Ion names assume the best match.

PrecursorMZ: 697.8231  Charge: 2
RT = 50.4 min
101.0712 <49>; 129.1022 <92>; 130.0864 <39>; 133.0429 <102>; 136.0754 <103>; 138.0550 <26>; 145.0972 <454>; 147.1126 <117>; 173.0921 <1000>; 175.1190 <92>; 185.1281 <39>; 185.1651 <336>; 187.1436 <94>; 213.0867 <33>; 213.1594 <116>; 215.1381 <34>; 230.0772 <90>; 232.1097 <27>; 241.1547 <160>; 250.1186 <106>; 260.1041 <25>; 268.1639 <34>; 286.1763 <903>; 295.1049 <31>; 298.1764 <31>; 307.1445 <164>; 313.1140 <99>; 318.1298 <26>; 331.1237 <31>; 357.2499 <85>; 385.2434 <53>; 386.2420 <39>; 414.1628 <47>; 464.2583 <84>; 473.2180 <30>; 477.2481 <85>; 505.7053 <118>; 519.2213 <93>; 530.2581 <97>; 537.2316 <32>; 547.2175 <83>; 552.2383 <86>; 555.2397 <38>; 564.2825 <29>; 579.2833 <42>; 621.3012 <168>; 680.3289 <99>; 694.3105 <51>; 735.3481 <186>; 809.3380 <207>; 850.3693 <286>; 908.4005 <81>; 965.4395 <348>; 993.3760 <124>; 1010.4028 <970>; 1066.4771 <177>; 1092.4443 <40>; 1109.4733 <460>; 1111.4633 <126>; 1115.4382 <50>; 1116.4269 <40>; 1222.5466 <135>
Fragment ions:
147.11 y1
307.14 y2
477.25 y4
564.28 y5
621.30 y6
735.35 y7
850.37 y8
1010.40 y9
505.71 y9²⁺
1109.47 y10
555.24 y10²⁺
1222.55 y11
173.09 b2
286.18 b3
385.24 b4
129.10 y1-H2O
130.09 y1-NH3
993.38 y9-NH3
1092.44 y10-NH3
268.16 b3-H2O
145.10 a2
357.25 a4
185.13 internal AL
185.17 internal LV-CO
213.16 internal LV
230.08 internal DN
232.11 internal VC[Carbamidomethyl]-CO
260.10 internal VC[Carbamidomethyl]
133.04 immonium C(cam)
ID: TALVC[Carbamidomethyl]DNGSGLC[Carbamidomethyl]K
ID confidence: confident, 99%
Modifications: carbamidomethylation on C5 and carbamidomethylation on C12; Share of listed intensity explained: 70%; Cleavages seen: 10 of 12; Stretches of unproven order: T1-A2, G10-L11

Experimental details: The analysed material came from Homo sapiens. Protein cleavage by trypsin. Precursors were fragmented using HCD; instrument: Q Exactive HF.